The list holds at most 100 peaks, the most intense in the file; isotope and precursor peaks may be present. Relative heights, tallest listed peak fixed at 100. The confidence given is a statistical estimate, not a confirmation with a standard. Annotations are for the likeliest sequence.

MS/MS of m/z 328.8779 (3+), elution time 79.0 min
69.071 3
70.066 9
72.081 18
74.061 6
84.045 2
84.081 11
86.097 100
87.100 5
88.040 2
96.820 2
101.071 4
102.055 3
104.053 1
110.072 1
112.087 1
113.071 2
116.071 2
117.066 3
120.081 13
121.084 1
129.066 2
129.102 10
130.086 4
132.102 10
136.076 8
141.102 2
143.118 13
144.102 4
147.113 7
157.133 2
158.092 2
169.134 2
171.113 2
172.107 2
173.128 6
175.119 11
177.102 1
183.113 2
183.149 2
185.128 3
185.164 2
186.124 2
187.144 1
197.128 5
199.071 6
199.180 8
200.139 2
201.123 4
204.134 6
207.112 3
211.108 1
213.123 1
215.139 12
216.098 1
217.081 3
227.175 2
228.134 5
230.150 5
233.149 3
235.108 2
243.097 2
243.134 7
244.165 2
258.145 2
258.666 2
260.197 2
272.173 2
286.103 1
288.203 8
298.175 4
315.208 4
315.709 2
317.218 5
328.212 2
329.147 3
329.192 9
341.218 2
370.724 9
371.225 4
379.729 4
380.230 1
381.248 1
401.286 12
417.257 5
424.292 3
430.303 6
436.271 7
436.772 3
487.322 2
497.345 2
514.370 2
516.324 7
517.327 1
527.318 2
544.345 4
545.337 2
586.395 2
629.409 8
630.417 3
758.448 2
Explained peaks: 147.113 is y1 +K, 74.061 is y1^2+, 417.257 is y3 +NR, 516.324 is y4 +V, 258.666 is y4^2+, 629.409 is y5 +L, 315.208 is y5^2+, 758.448 is y6 +E, 379.729 is y6^2+, 436.271 is y7^2+ +L, 227.175 is b2 +IL, 129.102 is y1-H2O, 130.086 is y1-NH3, 370.724 is y6-H2O^2+, 199.180 is a2, 72.081 is immonium V, 84.045 is immonium E-H2O, 84.081 is immonium K-NH3, 86.097 is immonium L/I, 102.055 is immonium E, 112.087 is immonium R-NH3, 87.100 is immonium L/I isotope, 315.709 is y5^2+ isotope, 371.225 is y6-H2O^2+ isotope, 380.230 is y6^2+ isotope, 436.772 is y7^2+ isotope, 517.327 is y4 isotope, 630.417 is y5 isotope
Leading candidate: ILELVNRK
Posterior probability: 0.99
Mods: none; Elemental formula: C44H81N13O12; Theoretical neutral mass: 983.6128 Da; Mass error: -0.9 ppm; Explained intensity: 46%; Bonds covered: 6 of 7; Measured neutral mass: 983.612 Da

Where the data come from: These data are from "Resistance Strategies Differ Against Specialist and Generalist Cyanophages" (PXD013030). Sample details: organism: Synechococcus; treatment: cyanophage infection. enzyme=trypsin. Fragmentation: HCD; instrument: Q Exactive.